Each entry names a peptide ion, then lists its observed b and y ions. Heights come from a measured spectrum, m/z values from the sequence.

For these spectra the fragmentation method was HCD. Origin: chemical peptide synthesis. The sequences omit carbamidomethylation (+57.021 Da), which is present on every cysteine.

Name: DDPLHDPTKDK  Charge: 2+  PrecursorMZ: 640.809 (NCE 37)
• 147.113|21 "y1"
• 231.061|7 "b2"
• 262.140|42 "y2"
• 328.114|30 "b3"
• 390.235|16 "y3"
• 420.714|35 "y7²⁺"
• 441.198|5 "b4"
• 477.256|9 "y8²⁺"
• 491.282|7 "y4"
• 510.243|1 "b9²⁺"
• 525.783|49 "y9²⁺"
• 578.257|16 "b5"
• 583.296|5 "y10²⁺"
• 588.335|100 "y5"
• 693.284|24 "b6"
• 703.362|27 "y6"
• 840.421|40 "y7"
• 891.384|3 "b8"
• 953.505|10 "y8"
• 1019.479|2 "b9"
• 1050.558|6 "y9"
• 1134.506|2 "b10"

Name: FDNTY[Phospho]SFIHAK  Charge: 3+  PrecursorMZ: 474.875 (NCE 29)
• 147.113|27 "y1"
• 178.108|2 "y3²⁺"
• 218.150|47 "y2"
• 234.650|4 "y4²⁺"
• 263.103|48 "b2"
• 308.184|6 "y5²⁺"
• 351.700|3 "y6²⁺"
• 355.209|100 "y3"
• 377.146|7 "b3"
• 468.293|49 "y4"
• 473.215|17 "y7²⁺"
• 478.193|15 "b4"
• 523.739|62 "y8²⁺"
• 580.760|25 "y9²⁺"
• 615.361|35 "y5"
• 638.274|25 "y10²⁺"
• 702.393|89 "y6"
• 721.223|3 "b5"
• 808.255|6 "b6"
• 945.423|56 "y7"
• 1046.471|22 "y8"

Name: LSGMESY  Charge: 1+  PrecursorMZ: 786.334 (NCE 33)
• 182.081|73 "y1"
• 201.123|15 "b2"
• 258.145|100 "b3"
• 269.113|55 "y2"
• 389.185|26 "b4"
• 398.156|18 "y3"
• 518.228|18 "b5"
• 605.260|12 "b6"
• 673.250|4 "y6"

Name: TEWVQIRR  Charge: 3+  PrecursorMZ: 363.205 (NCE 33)
• 175.119|65 "y1"
• 222.656|2 "y3²⁺"
• 231.098|13 "b2"
• 286.685|19 "y4²⁺"
• 331.220|4 "y2"
• 336.219|57 "y5²⁺"
• 429.259|100 "y6²⁺"
• 444.304|7 "y3"
• 493.780|28 "y7²⁺"
• 572.363|17 "y4"
• 671.431|11 "y5"

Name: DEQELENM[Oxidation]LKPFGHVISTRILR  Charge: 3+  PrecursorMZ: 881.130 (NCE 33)
• 175.119|27 "y1"
• 245.077|21 "b2"
• 288.203|2 "y2"
• 373.135|24 "b3"
• 373.238|3 "y6²⁺"
• 401.287|3 "y3"
• 429.780|6 "y7²⁺"
• 479.314|4 "y8²⁺"
• 502.178|27 "b4"
• 547.843|4 "y9²⁺"
• 576.354|6 "y10²⁺"
• 615.262|7 "b5"
• 649.888|3 "y11²⁺"
• 698.415|100 "y12²⁺"
• 744.305|4 "b6"
• 745.468|2 "y6"
• 762.462|27 "y13²⁺"
• 819.004|20 "y14²⁺"
• 892.522|12 "y15²⁺"
• 949.543|22 "y16²⁺"
• 1014.065|14 "y17²⁺"
• 1070.607|10 "y18²⁺"
• 1135.128|5 "y19²⁺"

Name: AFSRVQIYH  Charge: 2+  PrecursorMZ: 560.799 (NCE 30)
• 156.077|100 "y1"
• 219.113|4 "b2"
• 306.145|3 "b3"
• 319.140|32 "y2"
• 345.190|5 "b6²⁺"
• 401.732|1 "b7²⁺"
• 432.224|3 "y3"
• 451.746|2 "y7²⁺"
• 462.246|4 "b4"
• 525.280|3 "y8²⁺"
• 659.351|2 "y5"
• 689.373|18 "b6"
• 802.457|40 "b7"
• 902.484|5 "y7"
• 965.520|72 "b8"

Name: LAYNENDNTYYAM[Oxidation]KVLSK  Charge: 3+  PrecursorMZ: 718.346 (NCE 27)
• 147.113|33 "y1"
• 185.128|100 "b2"
• 234.145|94 "y2"
• 347.229|79 "y3"
• 348.192|14 "b3"
• 446.297|32 "y4"
• 462.235|6 "b4"
• 591.277|6 "b5"
• 667.345|12 "y11²⁺"
• 724.858|12 "y12²⁺"
• 781.880|17 "y13²⁺"
• 820.347|6 "b7"
• 846.401|39 "y14²⁺"
• 854.370|6 "b14²⁺"
• 903.422|68 "y15²⁺"
• 903.904|59 "b15²⁺"
• 984.954|80 "y16²⁺"
• 1020.473|36 "y17²⁺"
• 1333.682|17 "y11"
• 1448.709|12 "y12"
• 1562.752|7 "y13"

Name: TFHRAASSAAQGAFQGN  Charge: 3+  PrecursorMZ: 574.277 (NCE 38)
• 133.061|56 "y1"
• 190.082|13 "y2"
• 249.123|5 "b2"
• 318.141|7 "y3"
• 386.198|7 "b7²⁺"
• 429.714|20 "b8²⁺"
• 465.233|44 "b9²⁺"
• 500.752|47 "b10²⁺"
• 542.283|6 "b4"
• 564.781|41 "b11²⁺"
• 593.292|100 "b12²⁺"
• 628.810|15 "b13²⁺"
• 684.358|11 "b6"
• 771.390|6 "b7"
• 858.422|6 "b8"
• 929.459|21 "b9"
• 1000.496|34 "b10"
• 1128.554|5 "b11"
• 1185.576|5 "b12"
• 1256.613|6 "b13"

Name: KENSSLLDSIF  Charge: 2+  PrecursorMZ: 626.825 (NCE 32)
• 166.086|80 "y1"
• 279.170|15 "y2"
• 372.188|6 "b3"
• 386.714|6 "b7²⁺"
• 444.227|7 "b8²⁺"
• 459.220|6 "b4"
• 487.743|12 "b9²⁺"
• 546.252|11 "b5"
• 659.336|91 "b6"
• 772.420|52 "b7"
• 887.447|54 "b8"
• 974.479|100 "b9"
• 1087.563|19 "b10"

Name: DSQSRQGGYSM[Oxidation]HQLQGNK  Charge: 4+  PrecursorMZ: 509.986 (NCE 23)
• 203.066|15 "b2"
• 287.633|3 "b5²⁺"
• 318.177|1 "y3"
• 331.125|2 "b3"
• 351.662|2 "b6²⁺"
• 407.861|2 "y10³⁺"
• 412.722|1 "y7²⁺"
• 418.157|1 "b4"
• 445.875|1 "y12³⁺"
• 486.240|2 "y8²⁺"
• 490.215|2 "b9²⁺"
• 529.756|10 "y9²⁺"
• 540.595|9 "y14³⁺"
• 559.320|2 "y5"
• 569.606|90 "y15³⁺"
• 574.258|2 "b5"
• 611.288|6 "y10²⁺"
• 612.292|100 "y16³⁺"
• 639.798|8 "y11²⁺"
• 641.303|9 "y17³⁺"
• 668.309|17 "y12²⁺"
• 687.378|2 "y6"
• 732.338|4 "y13²⁺"

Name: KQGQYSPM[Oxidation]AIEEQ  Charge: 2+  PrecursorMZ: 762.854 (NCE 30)
• 147.076|100 "y1"
• 276.119|21 "y2"
• 405.162|12 "y3"
• 468.716|15 "b8²⁺"
• 504.234|21 "b9²⁺"
• 605.304|13 "b5"
• 625.298|6 "b11²⁺"
• 692.336|29 "b6"
• 833.371|15 "y7"
• 936.424|13 "b8"
• 1007.461|42 "b9"
• 1120.546|34 "b10"
• 1249.588|22 "b11"
• 1378.631|13 "b12"

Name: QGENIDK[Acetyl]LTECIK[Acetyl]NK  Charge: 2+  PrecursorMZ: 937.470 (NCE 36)
• 147.113|9 "y1"
• 186.087|19 "b2"
• 261.156|48 "y2"
• 315.130|26 "b3"
• 429.173|14 "b4"
• 431.261|100 "y3"
• 544.345|23 "y4"
• 657.284|5 "b6"
• 704.376|44 "y5"
• 833.419|28 "y6"
• 934.466|58 "y7"
• 1047.550|30 "y8"
• 1217.656|17 "y9"
• 1332.683|17 "y10"

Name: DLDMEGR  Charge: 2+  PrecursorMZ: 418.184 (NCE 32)
• 175.119|10 "y1"
• 229.118|15 "b2"
• 232.140|21 "y2"
• 344.145|7 "b3"
• 361.183|16 "y3"
• 492.223|48 "y4"
• 607.250|100 "y5"

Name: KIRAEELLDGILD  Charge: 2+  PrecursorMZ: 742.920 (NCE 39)
• 134.045|3 "y1"
• 247.129|59 "y2"
• 364.208|9 "b6²⁺"
• 398.287|7 "b3"
• 420.751|31 "b7²⁺"
• 469.325|3 "b4"
• 477.293|11 "b8²⁺"
• 534.806|13 "b9²⁺"
• 563.317|15 "b10²⁺"
• 598.367|12 "b5"
• 727.410|41 "b6"
• 840.494|41 "b7"
• 953.578|15 "b8"
• 1068.605|40 "b9"
• 1125.626|100 "b10"
• 1238.710|14 "b11"